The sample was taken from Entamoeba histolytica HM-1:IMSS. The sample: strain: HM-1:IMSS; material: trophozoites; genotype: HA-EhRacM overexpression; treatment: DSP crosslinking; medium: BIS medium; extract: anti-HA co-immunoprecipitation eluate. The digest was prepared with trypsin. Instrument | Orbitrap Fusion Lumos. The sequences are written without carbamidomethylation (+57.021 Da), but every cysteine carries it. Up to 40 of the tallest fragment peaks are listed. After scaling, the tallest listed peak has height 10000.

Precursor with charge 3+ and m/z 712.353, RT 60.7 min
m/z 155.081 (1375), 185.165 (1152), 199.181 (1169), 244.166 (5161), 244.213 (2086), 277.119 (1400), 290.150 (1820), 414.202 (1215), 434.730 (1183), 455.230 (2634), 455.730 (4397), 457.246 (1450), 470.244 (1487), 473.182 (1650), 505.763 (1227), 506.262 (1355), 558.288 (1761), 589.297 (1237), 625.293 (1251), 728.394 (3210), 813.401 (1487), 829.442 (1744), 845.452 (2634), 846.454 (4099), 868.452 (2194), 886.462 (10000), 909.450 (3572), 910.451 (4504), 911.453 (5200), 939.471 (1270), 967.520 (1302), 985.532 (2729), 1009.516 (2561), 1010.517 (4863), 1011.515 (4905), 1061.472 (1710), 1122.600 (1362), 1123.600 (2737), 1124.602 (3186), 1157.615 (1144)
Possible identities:
#1 AAFEGINM(+15.99)GATAVGTGLNAEPK - 0.90
Modified residues: oxidation on M8; Explained intensity: 35%; Bond coverage: 9 of 21; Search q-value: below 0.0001; Protein match: fumarate hydratase (EHI_150390, C4M220); Position in protein: 218-239; Species: Entamoeba histolytica; Measured neutral mass: 2134.037 Da; Order not shown by the fragments: A1-F3, E4-I6, N7-A10, T11-A12, G16-L17, N18-E20, P21-K22
Marked peaks: 244.166 (y2); 290.150 (b3); 434.730 (y9-H2O++); 558.288 (y5); 589.297 (b6); 728.394 (y7); 829.442 (y8); 868.452 (y9-H2O); 886.462 (y9); 967.520 (y10-H2O); 985.532 (y10); 1061.472 (b11-H2O); 1157.615 (y12)